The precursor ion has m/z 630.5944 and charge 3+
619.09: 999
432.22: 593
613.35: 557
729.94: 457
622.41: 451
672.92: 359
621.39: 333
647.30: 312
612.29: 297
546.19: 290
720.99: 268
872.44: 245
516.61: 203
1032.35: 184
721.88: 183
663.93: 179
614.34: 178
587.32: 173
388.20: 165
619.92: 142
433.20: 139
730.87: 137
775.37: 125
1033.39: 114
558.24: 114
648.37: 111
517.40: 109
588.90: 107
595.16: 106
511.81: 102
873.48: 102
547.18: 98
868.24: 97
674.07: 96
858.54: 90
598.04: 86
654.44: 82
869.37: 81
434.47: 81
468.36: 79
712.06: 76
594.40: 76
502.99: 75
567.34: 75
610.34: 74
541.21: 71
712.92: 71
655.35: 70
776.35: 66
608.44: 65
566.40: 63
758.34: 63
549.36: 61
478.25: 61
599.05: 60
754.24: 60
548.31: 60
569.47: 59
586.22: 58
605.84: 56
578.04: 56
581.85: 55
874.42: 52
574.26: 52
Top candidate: LC(+57.02)QHDVDSC(+57.02)QTNPC(+57.02)R (confidence 0.99)
Error: -0.0 ppm
Explained intensity: 58%
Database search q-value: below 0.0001
From protein: Fibropellin-1 (CGI_10027449, K1QDS6)
Species: Magallana gigas
Stretches of unproven order: L1-D5, P13-C14
Ions assigned:
388.20 → y6^2
432.22 → y3
433.20 → y3+i
468.36 → y7^2
478.25 → b8^2
511.81 → y8^2
546.19 → y4
547.18 → y4+i
558.24 → b9^2
569.47 → y9^2
613.35 → b10-18^2
619.09 → y10^2
622.41 → b10^2
647.30 → y5
648.37 → y5+i
654.44 → b5
663.93 → b11-18^2
672.92 → b11^2
720.99 → b12-18^2
729.94 → b12^2
758.34 → y6-17
775.37 → y6
776.35 → y6+i
858.54 → b14^2
868.24 → b7

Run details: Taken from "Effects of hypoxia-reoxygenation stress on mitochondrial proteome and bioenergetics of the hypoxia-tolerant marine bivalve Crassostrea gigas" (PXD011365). The sample was prepared from Magallana gigas. Sample details: material: gill mitochondria; extract: phosphoprotein-enriched mitochondrial proteins. Proteins were cut into peptides with trypsin. MS2 resolution: low (0.5 m/z tolerance).